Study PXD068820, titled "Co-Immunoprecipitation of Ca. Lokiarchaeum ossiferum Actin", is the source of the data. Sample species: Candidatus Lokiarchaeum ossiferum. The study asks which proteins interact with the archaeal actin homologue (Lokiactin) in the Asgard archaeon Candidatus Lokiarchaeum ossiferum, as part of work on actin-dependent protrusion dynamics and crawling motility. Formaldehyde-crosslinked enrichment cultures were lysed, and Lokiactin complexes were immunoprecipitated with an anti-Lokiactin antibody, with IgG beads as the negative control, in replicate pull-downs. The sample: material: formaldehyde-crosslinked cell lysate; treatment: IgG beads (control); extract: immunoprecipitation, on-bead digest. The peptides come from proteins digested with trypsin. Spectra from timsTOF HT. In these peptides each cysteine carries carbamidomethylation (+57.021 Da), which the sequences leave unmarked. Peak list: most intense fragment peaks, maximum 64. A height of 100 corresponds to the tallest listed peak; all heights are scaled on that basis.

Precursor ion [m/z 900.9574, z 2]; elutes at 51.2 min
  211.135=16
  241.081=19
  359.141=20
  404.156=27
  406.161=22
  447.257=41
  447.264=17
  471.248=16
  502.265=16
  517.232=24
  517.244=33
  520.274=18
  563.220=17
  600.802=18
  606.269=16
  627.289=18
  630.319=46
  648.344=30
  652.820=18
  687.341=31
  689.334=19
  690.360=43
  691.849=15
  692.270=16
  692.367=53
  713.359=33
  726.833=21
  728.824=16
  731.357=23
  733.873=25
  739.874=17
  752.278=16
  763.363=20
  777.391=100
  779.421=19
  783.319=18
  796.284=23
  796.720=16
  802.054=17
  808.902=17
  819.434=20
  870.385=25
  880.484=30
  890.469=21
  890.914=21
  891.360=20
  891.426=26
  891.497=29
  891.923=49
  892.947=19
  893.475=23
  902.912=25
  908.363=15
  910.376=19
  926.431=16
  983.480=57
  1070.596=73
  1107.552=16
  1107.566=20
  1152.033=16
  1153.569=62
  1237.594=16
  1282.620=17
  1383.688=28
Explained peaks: b5-H2O at 502.265, b5 at 520.274, b6-H2O at 630.319, b6 at 648.344, b7-H2O at 687.341, y12++ at 691.849, y13-NH3++ at 739.874, y7 at 870.385, y8 at 983.480, y10 at 1153.569
Putative IDs:
1) SFAITQGIIESYETNK 90%
Formula: C80H125N19O28
Theoretical neutral mass: 1799.8941 Da
Error: +3.4 ppm
Share of listed intensity explained: 19%
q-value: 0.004
Protein match: Inositol 2-dehydrogenase/D-chiro-inositol 3-dehydrogenase (NEF87_002885, A0ABY6HSV7)
Position in protein: 342-357
Residues the ladder does not order: S1-I4, G7-I8, E10-K16